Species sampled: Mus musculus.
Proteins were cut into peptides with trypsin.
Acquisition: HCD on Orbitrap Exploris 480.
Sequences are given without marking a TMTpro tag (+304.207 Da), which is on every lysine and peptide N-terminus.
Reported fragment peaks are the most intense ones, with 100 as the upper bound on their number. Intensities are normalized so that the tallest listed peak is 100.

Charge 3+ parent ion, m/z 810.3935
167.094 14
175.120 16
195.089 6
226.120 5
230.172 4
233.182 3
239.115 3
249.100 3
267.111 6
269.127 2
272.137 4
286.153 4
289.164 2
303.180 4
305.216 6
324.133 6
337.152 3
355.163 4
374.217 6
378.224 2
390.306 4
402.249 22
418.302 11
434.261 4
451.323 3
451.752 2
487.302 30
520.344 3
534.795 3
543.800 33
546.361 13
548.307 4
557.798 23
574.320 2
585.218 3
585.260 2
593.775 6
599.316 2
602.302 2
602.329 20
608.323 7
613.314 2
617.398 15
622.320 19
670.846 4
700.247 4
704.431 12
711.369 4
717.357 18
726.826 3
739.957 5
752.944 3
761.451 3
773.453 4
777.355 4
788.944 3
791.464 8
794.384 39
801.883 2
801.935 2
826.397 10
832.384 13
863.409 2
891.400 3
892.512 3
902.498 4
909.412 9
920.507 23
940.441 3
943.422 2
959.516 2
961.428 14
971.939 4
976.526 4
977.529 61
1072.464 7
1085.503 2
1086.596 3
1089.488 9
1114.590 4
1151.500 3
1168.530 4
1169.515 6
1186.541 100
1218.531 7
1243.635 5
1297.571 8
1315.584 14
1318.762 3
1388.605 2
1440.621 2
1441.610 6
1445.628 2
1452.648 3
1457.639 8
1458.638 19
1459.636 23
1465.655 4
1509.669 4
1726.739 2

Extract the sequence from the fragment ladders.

The neutral mass calculated from the precursor m/z 810.3935 and charge 3+ is 2428.159 Da.

y ladder (C-terminus first), start = water + proton (19.018):
y1 175.120: +156.102 = R
y2 303.180: +128.060 = Q
y3 374.217: +71.037 = A
y4 487.302: +113.085 = L/I
y5 602.329: +115.027 = D
y6 717.357: +115.028 = D
y7 832.384: +115.027 = D
y8 961.428: +129.044 = E
y9 1089.488: +128.060 = Q
y10 1186.541: +97.053 = P
y11 1315.584: +129.043 = E
y12 1452.648: +137.064 = H
y13 1509.669: +57.021 = G
Mass difference, last y ion to MH+: 919.50 = an unread stretch

The b ions, taken from the N-terminus, build up from a proton (1.007):
b1 418.302: +417.295 = L/I with the terminal +304.21
b2 546.361: +128.059 = Q
b3 617.398: +71.037 = A
b4 704.431: +87.033 = S
b5 791.464: +87.033 = S
b6 920.507: +129.043 = E
b7 977.529: +57.022 = G
b8 1114.590: +137.061 = H
b9 1243.635: +129.045 = E

The matching sequence is LQASSEGHEPQEDDDLAQR, which has a calculated mass of 2428.143 Da. Telling L from I takes more than these masses.

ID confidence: secure
Fragment annotation: 167.094 (int. GH-CO) | 175.120 (y1) | 195.089 (int. GH) | 226.120 (int. PQ) | 239.115 (int. HE-CO) | 249.100 (int. HE-H2O) | 267.111 (int. HE) | 286.153 (y2-NH3) | 303.180 (y2) | 305.216 (intact tag) | 324.133 (int. EGH) | 337.152 (int. EPQ-H2O) | 355.163 (int. EPQ) | 374.217 (y3) | 390.306 (a1) | 418.302 (b1) | 487.302 (y4) | 546.361 (b2) | 557.798 (b8²⁺) | 585.218 (int. PQEDD) | 585.260 (y10-NH3²⁺) | 593.775 (y10²⁺) | 602.329 (y5) | 613.314 (b9-H2O²⁺) | 617.398 (b3) | 622.320 (b9²⁺) | 670.846 (b10²⁺) | 700.247 (int. PQEDDD) | 704.431 (b4) | 717.357 (y6) | 726.826 (y12²⁺) | 773.453 (b5-H2O) | 791.464 (b5) | 832.384 (y7) | 892.512 (a6) | 902.498 (b6-H2O) | 920.507 (b6) | 943.422 (y8-H2O) | 959.516 (b7-H2O) | 961.428 (y8) | 971.939 (b15²⁺) | 977.529 (b7) | 1072.464 (y9-NH3) | 1086.596 (a8) | 1089.488 (y9) | 1114.590 (b8) | 1168.530 (y10-H2O) | 1169.515 (y10-NH3) | 1186.541 (y10) | 1243.635 (b9) | 1297.571 (y11-H2O) | 1315.584 (y11) | 1452.648 (y12) | 1509.669 (y13)